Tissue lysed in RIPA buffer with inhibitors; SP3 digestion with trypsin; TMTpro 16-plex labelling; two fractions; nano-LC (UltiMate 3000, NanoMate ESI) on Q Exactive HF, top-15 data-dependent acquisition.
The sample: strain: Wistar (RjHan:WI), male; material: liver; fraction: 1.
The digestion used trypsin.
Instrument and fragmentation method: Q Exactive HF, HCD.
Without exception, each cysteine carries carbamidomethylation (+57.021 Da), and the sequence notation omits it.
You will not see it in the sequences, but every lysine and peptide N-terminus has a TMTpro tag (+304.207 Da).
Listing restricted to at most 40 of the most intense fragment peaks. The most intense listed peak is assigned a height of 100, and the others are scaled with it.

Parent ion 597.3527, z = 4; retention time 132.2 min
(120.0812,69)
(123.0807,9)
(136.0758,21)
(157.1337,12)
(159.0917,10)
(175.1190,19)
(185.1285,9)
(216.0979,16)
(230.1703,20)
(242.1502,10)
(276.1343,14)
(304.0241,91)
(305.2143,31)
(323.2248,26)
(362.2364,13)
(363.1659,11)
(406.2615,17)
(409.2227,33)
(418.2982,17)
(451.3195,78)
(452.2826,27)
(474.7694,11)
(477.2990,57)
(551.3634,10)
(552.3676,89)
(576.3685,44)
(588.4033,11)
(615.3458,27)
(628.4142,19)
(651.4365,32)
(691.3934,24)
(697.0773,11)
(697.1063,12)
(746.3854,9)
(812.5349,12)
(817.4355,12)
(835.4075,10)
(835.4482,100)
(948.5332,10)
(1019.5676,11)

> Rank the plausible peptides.
TAVDSGIALLTNFQVTK (confidence 0.99)

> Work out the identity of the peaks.
immonium F: 120.0812
int. IA-28: 157.1337
int. IA: 185.1285
int. TN: 216.0979
int. GIA: 242.1502
int. FQ: 276.1343
intact tag: 305.2143
int. TNF: 363.1659
b1: 406.2615
y1: 451.3195
b2: 477.2990
y2: 552.3676
b3: 576.3685
y3: 651.4365
b4: 691.3934
b6-18: 817.4355
b6: 835.4482
b7: 948.5332
b8: 1019.5676

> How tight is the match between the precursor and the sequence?
The calculated m/z comes out at 597.3514, for an error of +2.2 ppm.

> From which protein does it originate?
Carbamoyl-phosphate synthase [ammonia], mitochondrial (Cps1, P07756), residues 1455 to 1471.

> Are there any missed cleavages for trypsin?
No.

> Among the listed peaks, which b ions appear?
b1, b2, b3, b4, b6, b7 and b8.